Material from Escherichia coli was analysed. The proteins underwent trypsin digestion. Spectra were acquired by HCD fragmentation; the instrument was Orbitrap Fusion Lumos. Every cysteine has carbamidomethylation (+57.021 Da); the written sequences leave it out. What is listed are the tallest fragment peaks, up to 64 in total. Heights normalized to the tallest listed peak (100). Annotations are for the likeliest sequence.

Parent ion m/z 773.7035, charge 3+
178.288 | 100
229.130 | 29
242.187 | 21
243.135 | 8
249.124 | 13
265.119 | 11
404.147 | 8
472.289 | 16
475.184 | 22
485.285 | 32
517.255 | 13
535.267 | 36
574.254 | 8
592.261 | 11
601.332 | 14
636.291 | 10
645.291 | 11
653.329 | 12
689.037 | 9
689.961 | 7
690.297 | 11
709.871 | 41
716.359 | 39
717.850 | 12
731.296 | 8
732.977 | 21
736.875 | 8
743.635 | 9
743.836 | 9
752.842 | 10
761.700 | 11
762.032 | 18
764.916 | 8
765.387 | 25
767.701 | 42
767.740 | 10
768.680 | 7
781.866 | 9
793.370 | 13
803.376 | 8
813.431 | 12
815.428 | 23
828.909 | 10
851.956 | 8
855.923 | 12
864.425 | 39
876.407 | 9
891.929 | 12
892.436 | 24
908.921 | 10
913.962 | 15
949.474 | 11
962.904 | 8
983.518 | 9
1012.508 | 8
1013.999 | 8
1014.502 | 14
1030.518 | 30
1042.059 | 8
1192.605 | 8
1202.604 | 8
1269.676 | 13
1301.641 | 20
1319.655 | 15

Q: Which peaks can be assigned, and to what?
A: 767.701 -> precursor-H2O+++, 716.359 -> y6, 864.425 -> y17++, 1030.518 -> y10, 815.428 -> y7, 475.184 -> b4-H2O, 472.289 -> y4, 913.962 -> y18++, 1014.502 -> y20++ 13C, 601.332 -> y5, 793.370 -> b16-H2O++, 592.261 -> b5, 645.291 -> b12++, 265.119 -> a2, 949.474 -> y19++, 828.909 -> y16++, 752.842 -> b15++, 636.291 -> b12-H2O++, 743.836 -> b15-H2O++, 1202.604 -> y12, 574.254 -> b5-H2O, 1012.508 -> y10-H2O, 404.147 -> b3-H2O, 1013.999 -> y20++

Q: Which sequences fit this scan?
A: EYEAVAIGHM[+15.9949]TAGGTVDEPISR 0.99

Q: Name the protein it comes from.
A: Ribosomal large subunit pseudouridine synthase D (rluD, Q8X9F0), residues 170 to 191.

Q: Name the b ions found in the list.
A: b5, b12 and b15.